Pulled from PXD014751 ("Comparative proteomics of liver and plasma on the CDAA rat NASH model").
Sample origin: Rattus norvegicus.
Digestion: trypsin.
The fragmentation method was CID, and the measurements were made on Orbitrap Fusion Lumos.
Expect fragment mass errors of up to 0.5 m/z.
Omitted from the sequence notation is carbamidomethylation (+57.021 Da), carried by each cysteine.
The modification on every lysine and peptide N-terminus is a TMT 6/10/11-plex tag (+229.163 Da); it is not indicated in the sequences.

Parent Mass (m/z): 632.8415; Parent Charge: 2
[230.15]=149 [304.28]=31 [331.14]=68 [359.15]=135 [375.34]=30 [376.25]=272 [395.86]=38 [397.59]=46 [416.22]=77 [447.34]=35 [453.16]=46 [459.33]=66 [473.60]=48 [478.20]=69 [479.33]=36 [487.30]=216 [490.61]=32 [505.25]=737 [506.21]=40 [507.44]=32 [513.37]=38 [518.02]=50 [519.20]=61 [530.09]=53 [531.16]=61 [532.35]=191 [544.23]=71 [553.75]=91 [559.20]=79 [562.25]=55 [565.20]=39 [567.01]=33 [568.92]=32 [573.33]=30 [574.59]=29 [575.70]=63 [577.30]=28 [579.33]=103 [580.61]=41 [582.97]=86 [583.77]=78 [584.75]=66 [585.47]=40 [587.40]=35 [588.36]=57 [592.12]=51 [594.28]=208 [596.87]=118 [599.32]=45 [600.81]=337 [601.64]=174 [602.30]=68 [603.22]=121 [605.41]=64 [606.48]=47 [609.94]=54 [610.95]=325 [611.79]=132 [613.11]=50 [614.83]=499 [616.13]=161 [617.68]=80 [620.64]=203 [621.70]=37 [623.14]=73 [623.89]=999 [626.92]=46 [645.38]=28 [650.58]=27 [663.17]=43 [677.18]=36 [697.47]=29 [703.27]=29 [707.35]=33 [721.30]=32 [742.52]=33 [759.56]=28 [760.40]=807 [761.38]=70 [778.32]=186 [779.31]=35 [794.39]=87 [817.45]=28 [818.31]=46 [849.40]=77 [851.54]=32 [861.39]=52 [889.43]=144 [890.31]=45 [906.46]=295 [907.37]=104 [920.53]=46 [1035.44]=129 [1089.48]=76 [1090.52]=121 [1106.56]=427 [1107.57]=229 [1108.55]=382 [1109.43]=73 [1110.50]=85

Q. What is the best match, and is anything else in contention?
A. EGAGTDEK
How sure: very strong, 99%

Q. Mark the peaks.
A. 623.89 (parent-H2O++) | 760.40 (b6+) | 505.25 (y2+) | 906.46 (y7+) | 376.25 (y1+) | 487.30 (b3+) | 778.32 (y5+) | 889.43 (b7+) | 359.15 (b1+) | 603.22 (y3-NH3+) | 907.37 (y7+ M+1) | 849.40 (y6+) | 416.22 (b2+) | 544.23 (b4+) | 602.30 (y3-H2O+) | 331.14 (a1+) | 459.33 (a3+) | 890.31 (b7+ M+1) | 506.21 (y2+ M+1) | 779.31 (y5+ M+1) | 721.30 (y4+) | 645.38 (b5+)